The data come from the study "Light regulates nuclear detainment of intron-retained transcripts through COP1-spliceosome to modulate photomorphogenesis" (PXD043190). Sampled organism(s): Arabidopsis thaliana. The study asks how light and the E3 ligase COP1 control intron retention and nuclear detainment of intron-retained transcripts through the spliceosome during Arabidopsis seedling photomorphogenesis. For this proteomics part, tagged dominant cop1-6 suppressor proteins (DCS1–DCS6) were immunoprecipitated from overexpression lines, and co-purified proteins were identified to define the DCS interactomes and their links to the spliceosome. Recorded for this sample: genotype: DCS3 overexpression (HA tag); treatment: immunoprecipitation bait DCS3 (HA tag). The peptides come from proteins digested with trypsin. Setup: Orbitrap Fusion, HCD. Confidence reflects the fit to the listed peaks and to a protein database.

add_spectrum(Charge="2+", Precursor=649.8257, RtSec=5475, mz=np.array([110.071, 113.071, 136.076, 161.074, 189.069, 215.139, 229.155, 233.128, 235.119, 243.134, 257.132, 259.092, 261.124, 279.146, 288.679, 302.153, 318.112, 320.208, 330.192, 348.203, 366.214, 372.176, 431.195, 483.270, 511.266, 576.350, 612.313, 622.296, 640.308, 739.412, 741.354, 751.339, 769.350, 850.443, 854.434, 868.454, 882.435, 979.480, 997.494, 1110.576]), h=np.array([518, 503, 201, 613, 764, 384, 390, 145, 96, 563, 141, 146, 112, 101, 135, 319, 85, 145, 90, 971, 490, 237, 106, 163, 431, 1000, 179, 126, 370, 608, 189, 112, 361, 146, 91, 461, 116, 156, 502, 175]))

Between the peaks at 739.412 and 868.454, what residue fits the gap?
A difference of 129.042 is observed; it matches glutamate (E), residue mass 129.043.

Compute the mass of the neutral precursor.
1297.637 Da [(m/z − 1.00728) × 2].

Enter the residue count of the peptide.
Residue count: 11.

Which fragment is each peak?
y2 at 229.155, y3 at 366.214, y5 at 576.350, y5(2+) at 288.679, y6 at 739.412, y7 at 868.454, y8 at 997.494, y9 at 1110.576, b2 at 189.069, b3 at 302.153, b4 at 431.195, y3-H2O at 348.203, y7-H2O at 850.443, y8-H2O at 979.480, y10-H2O(2+) at 612.313, a2 at 161.074, internal-LE-CO at 215.139, internal-YP-CO at 233.128, internal-HP at 235.119, internal-LE at 243.134, internal-EE at 259.092, internal-YP at 261.124, internal-LEE at 372.176, internal-YPLH at 511.266, H immonium at 110.071, Y immonium at 136.076

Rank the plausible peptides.
- GMLEEYPLHPL (prob. 0.99)

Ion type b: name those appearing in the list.
b2, b3 and b4.